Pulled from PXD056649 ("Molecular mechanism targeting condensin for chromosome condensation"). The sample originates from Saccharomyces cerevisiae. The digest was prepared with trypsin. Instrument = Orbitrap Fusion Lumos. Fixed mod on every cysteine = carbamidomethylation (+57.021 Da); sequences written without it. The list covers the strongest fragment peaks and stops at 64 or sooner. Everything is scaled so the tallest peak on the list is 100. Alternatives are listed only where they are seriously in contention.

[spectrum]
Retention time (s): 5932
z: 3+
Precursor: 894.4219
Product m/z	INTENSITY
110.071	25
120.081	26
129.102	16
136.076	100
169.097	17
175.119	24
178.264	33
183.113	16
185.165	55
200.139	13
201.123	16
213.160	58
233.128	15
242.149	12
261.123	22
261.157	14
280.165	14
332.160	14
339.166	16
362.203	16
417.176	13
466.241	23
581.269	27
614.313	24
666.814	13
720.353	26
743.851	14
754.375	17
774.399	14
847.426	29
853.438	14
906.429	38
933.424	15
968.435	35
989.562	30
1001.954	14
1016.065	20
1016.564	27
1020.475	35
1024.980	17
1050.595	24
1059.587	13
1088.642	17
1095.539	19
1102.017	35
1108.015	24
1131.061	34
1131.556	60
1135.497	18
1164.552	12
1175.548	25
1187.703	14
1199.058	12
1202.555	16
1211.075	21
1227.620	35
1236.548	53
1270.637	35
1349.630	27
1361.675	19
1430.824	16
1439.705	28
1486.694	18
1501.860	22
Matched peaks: y1 +R at 175.119, y3 +YQ at 466.241, y4 +D at 581.269, y7 +PLD at 906.429, y8 +N at 1020.475, y9 +D at 1135.497, y10 +T at 1236.548, y11 +L at 1349.630, y12 +H at 1486.694, y12++ at 743.851, y17++ at 1001.954, y19++ +SI at 1102.017, y20++ +F at 1175.548, y21++ +A at 1211.075, b2 +YP at 261.123, b3 +A at 332.160, b12++ at 666.814, y21-NH3++ at 1202.555, a2 at 233.128, imm. H at 110.071, imm. F at 120.081, imm. Y at 136.076
Peptide matches:
1) YPAFSINSDTVHLTDNPLDDYQR	confident, 99%
Elemental formula: C118H173N31O41
Mass error: +1.2 ppm
Share of listed intensity explained: 39%
Cleavages seen: 13 of 22
Source protein: Transcriptional repressor XBP1 (XBP1, P40489)
Position in protein: 3-25
Organism: Saccharomyces cerevisiae